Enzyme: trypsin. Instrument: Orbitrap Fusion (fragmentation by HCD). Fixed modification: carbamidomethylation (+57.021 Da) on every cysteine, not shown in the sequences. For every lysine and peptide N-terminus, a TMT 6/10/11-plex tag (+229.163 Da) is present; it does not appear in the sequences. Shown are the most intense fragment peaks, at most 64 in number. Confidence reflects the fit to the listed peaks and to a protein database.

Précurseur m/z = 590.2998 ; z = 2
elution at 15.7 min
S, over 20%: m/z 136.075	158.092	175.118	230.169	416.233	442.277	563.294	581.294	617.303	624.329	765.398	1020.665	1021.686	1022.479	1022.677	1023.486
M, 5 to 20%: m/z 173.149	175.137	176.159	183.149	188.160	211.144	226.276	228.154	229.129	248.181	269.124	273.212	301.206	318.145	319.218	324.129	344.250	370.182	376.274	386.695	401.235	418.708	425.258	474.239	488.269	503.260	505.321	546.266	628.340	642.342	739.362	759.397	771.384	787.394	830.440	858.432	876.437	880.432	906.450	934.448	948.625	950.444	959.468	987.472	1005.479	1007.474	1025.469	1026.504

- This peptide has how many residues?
  Its length is 9 residues.

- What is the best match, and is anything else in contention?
  GNSEPGYAR (0.98)

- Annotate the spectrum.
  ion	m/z
imm. Y	136.075
y1-NH3	158.092
y1	175.118
y2-NH3	229.129
tag ion	230.169
internal PGY	318.145
b2	401.235
b3	488.269
y5-NH3	546.266
y5	563.294
prec-H2O++	581.294
b4	617.303
b6	771.384
a7	906.450
b7	934.448
b8-H2O	987.472
b8	1005.479

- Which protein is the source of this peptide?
  Transcription regulator protein BACH1 (BACH1, O14867), residues 686 to 694.